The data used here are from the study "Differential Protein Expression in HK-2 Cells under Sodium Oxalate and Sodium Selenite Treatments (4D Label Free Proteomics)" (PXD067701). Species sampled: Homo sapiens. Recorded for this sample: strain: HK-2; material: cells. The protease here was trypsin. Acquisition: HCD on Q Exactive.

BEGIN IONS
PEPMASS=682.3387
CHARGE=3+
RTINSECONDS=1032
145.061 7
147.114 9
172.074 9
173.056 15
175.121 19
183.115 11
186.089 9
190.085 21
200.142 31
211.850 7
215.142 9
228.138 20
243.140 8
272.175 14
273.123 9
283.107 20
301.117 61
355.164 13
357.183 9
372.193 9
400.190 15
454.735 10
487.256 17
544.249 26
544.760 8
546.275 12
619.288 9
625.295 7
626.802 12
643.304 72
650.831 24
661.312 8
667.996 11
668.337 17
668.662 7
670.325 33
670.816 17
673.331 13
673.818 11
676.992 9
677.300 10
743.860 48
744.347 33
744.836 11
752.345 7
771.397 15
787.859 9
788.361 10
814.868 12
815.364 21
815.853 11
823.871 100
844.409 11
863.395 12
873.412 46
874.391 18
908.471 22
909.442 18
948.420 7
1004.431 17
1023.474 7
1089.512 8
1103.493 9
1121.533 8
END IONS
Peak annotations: no assignments
Candidate sequences: no reliable match
Measured neutral mass: 2043.994 Da